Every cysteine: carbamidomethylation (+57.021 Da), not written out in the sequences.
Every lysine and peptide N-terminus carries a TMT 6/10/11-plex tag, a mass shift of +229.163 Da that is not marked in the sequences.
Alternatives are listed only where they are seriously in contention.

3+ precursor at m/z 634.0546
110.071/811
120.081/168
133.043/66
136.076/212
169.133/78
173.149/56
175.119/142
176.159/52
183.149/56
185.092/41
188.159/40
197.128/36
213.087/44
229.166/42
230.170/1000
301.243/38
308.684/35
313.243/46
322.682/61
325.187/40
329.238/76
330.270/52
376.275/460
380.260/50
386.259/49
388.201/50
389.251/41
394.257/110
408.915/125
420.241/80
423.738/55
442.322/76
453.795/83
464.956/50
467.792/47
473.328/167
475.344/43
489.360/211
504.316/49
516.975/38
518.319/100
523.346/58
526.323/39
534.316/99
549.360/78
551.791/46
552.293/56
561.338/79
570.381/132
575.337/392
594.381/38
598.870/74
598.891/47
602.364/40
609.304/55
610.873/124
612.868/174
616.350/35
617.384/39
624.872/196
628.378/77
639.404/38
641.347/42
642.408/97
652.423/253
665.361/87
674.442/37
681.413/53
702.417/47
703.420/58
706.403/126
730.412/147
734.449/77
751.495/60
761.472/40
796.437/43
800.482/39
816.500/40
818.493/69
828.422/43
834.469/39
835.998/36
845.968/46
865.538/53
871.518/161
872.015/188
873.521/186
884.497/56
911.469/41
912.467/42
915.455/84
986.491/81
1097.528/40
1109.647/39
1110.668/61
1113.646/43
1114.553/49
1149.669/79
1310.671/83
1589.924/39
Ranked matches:
1) AKEFTNVYIK, probability 99%
PTMs: only the fixed ones; Molecular formula: C81[13C]12H149N16[15N]3O22; Precursor error: -1.0 ppm; Matched intensity: 37%; Bonds covered: 8 of 9; Measured neutral mass: 1899.142 Da
Fragment ions: tag ion = 230.170; y1 = 376.275; b6 2+ = 575.337; y3 = 652.423; imm(Y) = 136.076; y2 = 489.360; b7 2+ = 624.872; imm(F) = 120.081; b8 2+ = 706.403; b3 2+ = 394.257; b5 2+ = 518.319; b6 = 1149.669; prec-NH3 3+ = 628.378; y4 = 751.495; y5 = 865.538; b4 2+ = 467.792; y7 = 1113.646; y9 2+ = 800.482

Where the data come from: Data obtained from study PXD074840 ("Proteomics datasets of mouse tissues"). Species of origin: Mus musculus. Conditions of this sample: strain: C57BL/6N; sex: male and female mixed in TMT set. The digest was prepared with trypsin. Note that the data were acquired on Orbitrap Exploris 240 with HCD fragmentation.